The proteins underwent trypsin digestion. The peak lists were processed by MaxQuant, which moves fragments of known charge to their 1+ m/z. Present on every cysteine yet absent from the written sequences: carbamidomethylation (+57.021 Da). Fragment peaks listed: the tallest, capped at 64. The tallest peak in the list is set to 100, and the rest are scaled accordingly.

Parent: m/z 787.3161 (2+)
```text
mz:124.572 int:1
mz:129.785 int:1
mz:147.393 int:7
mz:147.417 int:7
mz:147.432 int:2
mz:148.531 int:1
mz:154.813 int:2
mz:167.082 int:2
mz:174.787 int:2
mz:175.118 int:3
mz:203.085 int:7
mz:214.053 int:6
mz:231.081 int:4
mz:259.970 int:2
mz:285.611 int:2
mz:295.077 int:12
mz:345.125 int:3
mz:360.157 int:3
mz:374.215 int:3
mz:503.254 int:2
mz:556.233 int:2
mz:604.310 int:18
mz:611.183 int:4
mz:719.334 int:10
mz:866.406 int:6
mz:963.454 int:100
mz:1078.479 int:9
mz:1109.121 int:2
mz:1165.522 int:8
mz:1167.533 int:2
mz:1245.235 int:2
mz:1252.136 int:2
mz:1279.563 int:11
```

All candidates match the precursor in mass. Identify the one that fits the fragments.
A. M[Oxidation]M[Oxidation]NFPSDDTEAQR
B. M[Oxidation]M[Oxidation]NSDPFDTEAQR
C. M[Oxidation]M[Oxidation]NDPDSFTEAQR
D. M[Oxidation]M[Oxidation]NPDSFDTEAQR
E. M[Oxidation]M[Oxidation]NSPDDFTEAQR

Answer B: M[Oxidation]M[Oxidation]NSDPFDTEAQR.

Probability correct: 99%
Ions assigned: 175.118 -> y1, 374.215 -> y3, 503.254 -> y4, 604.310 -> y5, 719.334 -> y6, 866.406 -> y7, 963.454 -> y8, 1078.479 -> y9, 1165.522 -> y10, 1279.563 -> y11, 295.077 -> b2, 611.183 -> b5, 231.081 -> b2-64, 345.125 -> b3-64, 360.157 -> DPF internal